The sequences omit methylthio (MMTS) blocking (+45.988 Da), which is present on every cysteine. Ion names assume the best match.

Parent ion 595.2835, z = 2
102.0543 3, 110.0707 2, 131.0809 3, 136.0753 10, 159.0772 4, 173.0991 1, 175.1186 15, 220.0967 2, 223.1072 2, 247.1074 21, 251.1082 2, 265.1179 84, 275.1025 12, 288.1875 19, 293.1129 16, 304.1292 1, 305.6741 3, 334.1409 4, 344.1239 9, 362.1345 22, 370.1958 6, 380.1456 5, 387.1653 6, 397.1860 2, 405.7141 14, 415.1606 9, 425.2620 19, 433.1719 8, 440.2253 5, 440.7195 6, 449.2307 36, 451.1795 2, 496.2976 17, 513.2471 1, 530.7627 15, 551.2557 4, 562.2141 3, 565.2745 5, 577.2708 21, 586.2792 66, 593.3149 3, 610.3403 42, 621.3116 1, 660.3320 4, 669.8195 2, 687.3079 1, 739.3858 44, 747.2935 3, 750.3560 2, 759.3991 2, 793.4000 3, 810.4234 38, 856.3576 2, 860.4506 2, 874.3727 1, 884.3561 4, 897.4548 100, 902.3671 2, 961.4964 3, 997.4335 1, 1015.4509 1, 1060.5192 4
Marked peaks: 897.45 is y8; 265.12 is a2; 586.28 is prec-H2O++; 739.39 is y6; 610.34 is y5; 810.42 is y7; 449.23 is y8++; 362.13 is b3-H2O; 425.26 is y3; 496.30 is y4; 293.11 is b2; 530.76 is y9++; 175.12 is y1; 405.71 is y7++; 275.10 is b2-H2O; 136.08 is imm. Y; 433.17 is b4-H2O; 440.72 is y8-NH3++; 370.20 is y6++; 380.15 is b3; 440.23 is y8-H2O++; 159.08 is internal SA; 1060.52 is y9; 884.36 is b8-H2O; 747.29 is b7-H2O; 593.31 is y5-NH3; 305.67 is y5++; 131.08 is internal SA-CO; 102.05 is a1; 562.21 is b5-H2O; 793.40 is y7-NH3; 110.07 is imm. H; 902.37 is b8; 451.18 is b4; 997.43 is b9-H2O; 874.37 is a8; 1015.45 is b9
Interpretation: EYSAENAHIR (near certain)
Chemical formula: C50H76N16O18; Calculated monoisotopic mass: 1188.5523 Da; Precursor mass error: +0.1 ppm; Intensity explained: 83%; Bond coverage: 9 of 9; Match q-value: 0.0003; Protein: Cytidyltransferase-like domain-containing protein (POCTA_138.1.T0910072, A0A8S1WGR8); Observed mass: 1188.552 Da

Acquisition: Proteolytic enzyme: trypsin. Spectrometer: LTQ Orbitrap Elite.